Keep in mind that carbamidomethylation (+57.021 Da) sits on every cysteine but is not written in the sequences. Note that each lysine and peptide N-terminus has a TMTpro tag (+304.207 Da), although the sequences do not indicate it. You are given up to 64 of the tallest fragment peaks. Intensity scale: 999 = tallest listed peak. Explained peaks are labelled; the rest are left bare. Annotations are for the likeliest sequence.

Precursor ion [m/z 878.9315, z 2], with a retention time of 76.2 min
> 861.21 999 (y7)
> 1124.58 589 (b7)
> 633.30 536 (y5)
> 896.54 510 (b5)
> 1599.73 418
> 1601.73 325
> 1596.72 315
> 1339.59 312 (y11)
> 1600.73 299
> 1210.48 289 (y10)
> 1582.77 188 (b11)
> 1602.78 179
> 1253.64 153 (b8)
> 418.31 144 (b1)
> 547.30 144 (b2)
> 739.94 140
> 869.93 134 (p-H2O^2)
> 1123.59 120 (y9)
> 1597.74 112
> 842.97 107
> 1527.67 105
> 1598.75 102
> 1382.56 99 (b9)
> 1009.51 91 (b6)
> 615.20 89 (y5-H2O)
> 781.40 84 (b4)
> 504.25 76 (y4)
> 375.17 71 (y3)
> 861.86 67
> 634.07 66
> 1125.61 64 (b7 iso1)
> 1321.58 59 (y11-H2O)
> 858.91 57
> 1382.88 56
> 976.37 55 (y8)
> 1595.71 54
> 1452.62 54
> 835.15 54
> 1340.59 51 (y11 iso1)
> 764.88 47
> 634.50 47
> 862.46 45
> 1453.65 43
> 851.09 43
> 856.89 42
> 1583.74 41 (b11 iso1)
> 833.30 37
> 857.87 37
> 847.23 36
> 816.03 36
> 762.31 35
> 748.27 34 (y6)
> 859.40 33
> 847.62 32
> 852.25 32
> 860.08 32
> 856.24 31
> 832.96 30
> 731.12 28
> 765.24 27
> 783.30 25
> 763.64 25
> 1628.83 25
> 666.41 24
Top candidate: LESFDLDEEAER [0.99]
PTMs: only the fixed ones | Calculated mass: 1755.8488 Da | Explained intensity: 60% | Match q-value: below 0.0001 | Protein match: DNA-directed RNA polymerase subunit beta' (rpoC, A0A291QEE4) | Order taken from the database: A10-E11

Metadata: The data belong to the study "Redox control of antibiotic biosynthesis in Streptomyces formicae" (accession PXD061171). organism=Streptomyces formicae. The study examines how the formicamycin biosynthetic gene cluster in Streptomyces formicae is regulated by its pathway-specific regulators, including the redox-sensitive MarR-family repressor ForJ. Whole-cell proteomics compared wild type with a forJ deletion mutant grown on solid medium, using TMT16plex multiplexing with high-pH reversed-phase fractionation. Recorded for this sample: material: whole-cell biomass; medium: SFM agar; time: 5 days growth. Digestion enzyme: trypsin. Acquisition: CID on Orbitrap Eclipse. Fragment tolerance: 0.5 m/z.